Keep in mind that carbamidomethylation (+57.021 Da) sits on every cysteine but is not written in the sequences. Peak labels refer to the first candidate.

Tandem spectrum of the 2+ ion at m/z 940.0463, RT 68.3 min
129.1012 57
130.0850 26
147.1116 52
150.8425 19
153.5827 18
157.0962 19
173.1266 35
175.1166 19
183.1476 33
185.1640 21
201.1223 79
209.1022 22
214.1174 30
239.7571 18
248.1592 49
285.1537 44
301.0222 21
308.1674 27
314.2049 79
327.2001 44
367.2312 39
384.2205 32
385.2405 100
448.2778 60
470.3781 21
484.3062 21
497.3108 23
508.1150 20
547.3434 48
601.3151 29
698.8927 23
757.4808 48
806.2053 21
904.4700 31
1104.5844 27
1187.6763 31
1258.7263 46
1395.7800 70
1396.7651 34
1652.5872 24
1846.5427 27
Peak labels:
129.1012	y(1)-H2O
130.0850	y(1)-NH3
147.1116	y(1)
173.1266	a(2)
201.1223	b(2)
209.1022	internal-HA
248.1592	y(2)
308.1674	internal-AVH
314.2049	b(3)
367.2312	b(4)-H2O
385.2405	b(4)
448.2778	y(4)
484.3062	b(5)
547.3434	y(5)
757.4808	y(7)
904.4700	b(9)-H2O
1104.5844	b(11)-H2O
1187.6763	y(11)
1258.7263	y(12)
1395.7800	y(13)
First choice: SLIAVHAETVTPIVSLTK
Confidence in the match: near certain, 99%
Also possible: none found
Chemical formula: C85H147N21O26
Intensity explained: 64%
Backbone bonds with an ion: 11 of 17
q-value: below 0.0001
Protein: Phenylalanine--tRNA ligase alpha subunit (pheS, A0A0K2G826)
Order not shown by the fragments: S1-L2, E8-T11, P12-I13, S15-L16

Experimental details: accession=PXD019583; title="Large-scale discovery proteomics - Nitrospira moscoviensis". Derived from Nitrospira moscoviensis. Experimental condition: run type: fraction series; strain: M-1; genome: NZ_CP011801.1; material: cells; medium: NOB mineral salts medium with nitrite; setting: membrane bioreactor, steady state; extract: soluble protein fraction, high pH reversed-phase fractionated; fraction: high pH fraction 6. Proteolysis: trypsin. The instrument was Q Exactive.